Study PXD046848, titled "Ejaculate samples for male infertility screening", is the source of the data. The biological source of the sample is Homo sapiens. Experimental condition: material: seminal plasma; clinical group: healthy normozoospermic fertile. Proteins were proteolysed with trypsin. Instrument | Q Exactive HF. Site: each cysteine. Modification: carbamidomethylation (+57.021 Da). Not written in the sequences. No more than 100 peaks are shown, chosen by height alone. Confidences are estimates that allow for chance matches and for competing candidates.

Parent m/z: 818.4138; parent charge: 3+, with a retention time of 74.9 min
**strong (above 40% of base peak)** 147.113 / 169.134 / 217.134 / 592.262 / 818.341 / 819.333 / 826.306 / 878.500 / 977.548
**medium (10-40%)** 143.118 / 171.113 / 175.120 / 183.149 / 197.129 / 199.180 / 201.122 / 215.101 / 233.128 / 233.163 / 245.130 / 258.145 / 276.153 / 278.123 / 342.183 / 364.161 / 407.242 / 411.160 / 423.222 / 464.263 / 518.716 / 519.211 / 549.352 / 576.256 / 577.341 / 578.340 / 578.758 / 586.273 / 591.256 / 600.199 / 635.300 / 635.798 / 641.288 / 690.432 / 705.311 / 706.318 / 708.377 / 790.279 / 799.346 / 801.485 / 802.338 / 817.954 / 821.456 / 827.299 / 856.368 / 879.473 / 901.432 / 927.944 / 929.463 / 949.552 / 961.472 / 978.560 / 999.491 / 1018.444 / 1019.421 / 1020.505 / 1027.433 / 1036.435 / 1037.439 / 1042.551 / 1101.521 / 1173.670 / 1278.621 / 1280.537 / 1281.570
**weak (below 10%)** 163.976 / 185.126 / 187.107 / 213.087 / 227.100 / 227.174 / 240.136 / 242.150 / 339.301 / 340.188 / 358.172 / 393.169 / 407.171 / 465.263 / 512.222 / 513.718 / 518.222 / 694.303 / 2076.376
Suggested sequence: AVVHGILMGVPVPFPIPEPDGCK with an aluminium ion in place of three protons (+23.958 Da); the site is not settled
Assignment confidence: 90%
Fragment matches:
mz,ion
143.118,a2
147.113,y1
171.113,b2
340.188,IPE internal
342.183,PFP internal
364.161,y3
407.242,b4
464.263,b5
465.263,b5 13C
518.716,y9^2+
549.352,a6
577.341,b6
578.340,b6 13C
592.262,y10^2+
600.199,y5
690.432,b7
821.456,b8
826.306,y7
878.500,b9
977.548,b10
978.560,b10 13C
1018.444,y9-H2O
1019.421,y9-NH3
1036.435,y9
1037.439,y9 13C
1173.670,b12
1280.537,y11